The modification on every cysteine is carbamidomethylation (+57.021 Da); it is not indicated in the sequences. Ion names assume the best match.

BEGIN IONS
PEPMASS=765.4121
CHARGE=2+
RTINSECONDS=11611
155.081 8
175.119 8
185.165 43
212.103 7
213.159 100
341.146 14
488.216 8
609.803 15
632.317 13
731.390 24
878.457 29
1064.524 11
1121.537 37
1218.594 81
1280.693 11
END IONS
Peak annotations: 155.081 [int PG], 175.119 [y1], 185.165 [a2], 212.103 [int PGG], 213.159 [b2], 341.146 [int PGGE], 488.216 [int PGGEF], 609.803 [y10++], 632.317 [y4], 731.390 [y5], 878.457 [y6], 1064.524 [y8], 1121.537 [y9], 1218.594 [y10]
Likeliest peptide: VLVPGGEFVFFYR
Posterior probability: 99%
Precursor mass error: +1.2 ppm
Matched intensity: 97%
Cleavages seen: 8 of 12
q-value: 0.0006

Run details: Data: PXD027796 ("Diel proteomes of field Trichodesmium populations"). Sample conditions: organism: Trichodesmium; material: colonies of mixed morphology; setting: open ocean surface, subtropical Atlantic; extract: SDS protein extract, tryptic digest. The proteins were cleaved with trypsin. The mass spectrometer was Q Exactive HF.